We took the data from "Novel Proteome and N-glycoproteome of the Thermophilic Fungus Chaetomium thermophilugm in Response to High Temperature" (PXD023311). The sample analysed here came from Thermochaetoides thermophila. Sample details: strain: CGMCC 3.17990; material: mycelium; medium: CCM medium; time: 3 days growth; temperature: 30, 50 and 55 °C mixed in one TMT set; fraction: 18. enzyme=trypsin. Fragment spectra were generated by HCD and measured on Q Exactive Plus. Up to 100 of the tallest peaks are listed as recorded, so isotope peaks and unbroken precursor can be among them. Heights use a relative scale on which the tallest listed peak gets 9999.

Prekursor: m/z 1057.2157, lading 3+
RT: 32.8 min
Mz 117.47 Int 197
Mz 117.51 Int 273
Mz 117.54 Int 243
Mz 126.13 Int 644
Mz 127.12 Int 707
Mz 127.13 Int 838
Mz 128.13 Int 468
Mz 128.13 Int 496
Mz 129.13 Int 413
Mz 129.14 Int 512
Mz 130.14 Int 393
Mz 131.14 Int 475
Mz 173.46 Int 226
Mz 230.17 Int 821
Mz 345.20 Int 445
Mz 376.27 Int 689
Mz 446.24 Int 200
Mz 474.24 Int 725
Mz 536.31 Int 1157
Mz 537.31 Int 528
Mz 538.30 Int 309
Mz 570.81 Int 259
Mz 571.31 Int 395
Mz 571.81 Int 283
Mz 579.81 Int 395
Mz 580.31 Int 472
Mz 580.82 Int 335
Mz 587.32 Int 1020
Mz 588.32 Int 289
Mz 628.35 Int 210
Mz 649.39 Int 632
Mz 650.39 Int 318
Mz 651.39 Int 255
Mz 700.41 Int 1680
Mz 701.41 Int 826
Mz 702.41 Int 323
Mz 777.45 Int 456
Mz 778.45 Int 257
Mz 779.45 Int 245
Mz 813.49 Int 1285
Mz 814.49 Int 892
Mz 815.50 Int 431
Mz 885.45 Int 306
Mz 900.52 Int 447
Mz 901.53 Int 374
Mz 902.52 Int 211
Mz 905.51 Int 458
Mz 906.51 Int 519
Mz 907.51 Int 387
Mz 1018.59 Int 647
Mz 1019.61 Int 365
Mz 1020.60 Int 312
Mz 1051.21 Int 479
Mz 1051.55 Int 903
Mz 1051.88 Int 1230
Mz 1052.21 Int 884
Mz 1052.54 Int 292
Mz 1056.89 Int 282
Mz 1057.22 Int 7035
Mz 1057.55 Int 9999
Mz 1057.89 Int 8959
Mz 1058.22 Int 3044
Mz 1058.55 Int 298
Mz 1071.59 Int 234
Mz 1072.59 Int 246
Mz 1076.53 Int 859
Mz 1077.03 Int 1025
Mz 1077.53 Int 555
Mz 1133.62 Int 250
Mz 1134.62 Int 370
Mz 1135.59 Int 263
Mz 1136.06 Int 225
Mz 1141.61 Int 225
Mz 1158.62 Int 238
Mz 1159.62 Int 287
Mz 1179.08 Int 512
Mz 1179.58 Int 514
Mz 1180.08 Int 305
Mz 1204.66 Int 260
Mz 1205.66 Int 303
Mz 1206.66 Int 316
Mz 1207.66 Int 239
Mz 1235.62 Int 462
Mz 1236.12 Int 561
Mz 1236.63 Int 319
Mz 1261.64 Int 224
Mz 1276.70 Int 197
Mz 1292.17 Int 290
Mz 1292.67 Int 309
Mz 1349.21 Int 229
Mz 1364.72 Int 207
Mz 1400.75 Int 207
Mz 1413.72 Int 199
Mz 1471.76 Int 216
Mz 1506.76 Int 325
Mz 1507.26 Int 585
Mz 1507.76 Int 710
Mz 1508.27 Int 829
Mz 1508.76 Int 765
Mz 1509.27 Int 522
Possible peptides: none found
Measured neutral mass: 3168.625 Da